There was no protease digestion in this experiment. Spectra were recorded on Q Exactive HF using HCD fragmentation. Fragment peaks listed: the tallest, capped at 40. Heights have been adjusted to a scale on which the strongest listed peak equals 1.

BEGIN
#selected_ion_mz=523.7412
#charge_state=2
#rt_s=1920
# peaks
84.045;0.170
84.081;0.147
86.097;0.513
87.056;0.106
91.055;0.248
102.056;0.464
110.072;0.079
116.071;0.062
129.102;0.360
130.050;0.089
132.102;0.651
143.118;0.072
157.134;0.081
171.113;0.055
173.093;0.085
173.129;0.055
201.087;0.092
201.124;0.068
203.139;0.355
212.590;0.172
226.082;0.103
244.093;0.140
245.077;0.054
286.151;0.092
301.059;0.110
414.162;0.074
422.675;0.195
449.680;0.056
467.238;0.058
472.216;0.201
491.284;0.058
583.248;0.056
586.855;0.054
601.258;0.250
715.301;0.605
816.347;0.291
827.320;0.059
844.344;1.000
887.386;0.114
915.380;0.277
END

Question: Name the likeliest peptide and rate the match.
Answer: REGEENEAL
P(correct): 99%

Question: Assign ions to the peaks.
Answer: 84.045 immonium E-H2O, 86.097 immonium L/I, 87.056 immonium N, 102.056 immonium E, 132.102 y1, 173.093 int. EA-CO, 201.087 int. EA, 203.139 y2, 226.082 int. EN-H2O, 244.093 int. EN, 286.151 b2, 414.162 b7-NH3^2+, 422.675 b7^2+, 449.680 b8-NH3^2+, 472.216 b4, 583.248 b5-H2O, 601.258 b5, 715.301 b6, 816.347 a7, 827.320 b7-NH3, 844.344 b7, 887.386 a8, 915.380 b8